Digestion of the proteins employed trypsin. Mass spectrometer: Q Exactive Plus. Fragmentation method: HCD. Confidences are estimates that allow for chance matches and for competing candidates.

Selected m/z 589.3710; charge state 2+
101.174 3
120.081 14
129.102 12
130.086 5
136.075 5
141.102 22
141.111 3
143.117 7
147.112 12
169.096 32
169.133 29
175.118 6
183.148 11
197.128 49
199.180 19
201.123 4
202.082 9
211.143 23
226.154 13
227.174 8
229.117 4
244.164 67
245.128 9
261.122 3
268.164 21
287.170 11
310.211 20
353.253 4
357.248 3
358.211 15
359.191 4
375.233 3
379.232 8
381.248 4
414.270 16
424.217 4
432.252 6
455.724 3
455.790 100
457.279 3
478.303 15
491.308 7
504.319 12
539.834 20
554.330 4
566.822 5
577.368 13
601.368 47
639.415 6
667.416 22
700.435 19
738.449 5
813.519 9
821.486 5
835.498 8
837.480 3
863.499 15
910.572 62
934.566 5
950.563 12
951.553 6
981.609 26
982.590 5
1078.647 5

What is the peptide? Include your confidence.
VPAPLVPFIPK 99%

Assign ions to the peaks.
immonium F = 120.081, y1-H2O = 129.102, y1-NH3 = 130.086, internal PA-CO = 141.102, y1 = 147.112, internal PA = 169.096, a2 = 169.133, internal PL-CO = 183.148, b2 = 197.128, internal PL = 211.143, y2-H2O = 226.154, y2 = 244.164, internal PF = 245.128, b3 = 268.164, internal PLV = 310.211, y3 = 357.248, internal PFI = 358.211, internal PAPL = 379.232, internal APLV = 381.248, y8++ = 455.790, internal LVPF = 457.279, b5 = 478.303, y9++ = 491.308, y4 = 504.319, y10++ = 539.834, internal PLVPF = 554.330, b6 = 577.368, y5 = 601.368, internal PLVPFI = 667.416, y6 = 700.435, y7 = 813.519, b8 = 821.486, y8 = 910.572, b9 = 934.566, y9 = 981.609

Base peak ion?
Peak at m/z 455.790, assigned y8++: the last 8 residues (PLVPFIPK), charge 2+.

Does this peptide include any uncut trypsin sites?
Count: 0.

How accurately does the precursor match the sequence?
Compared with the calculated m/z (589.3708), the error amounts to +0.3 ppm.

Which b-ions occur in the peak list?
b2, b3, b5, b6, b8 and b9.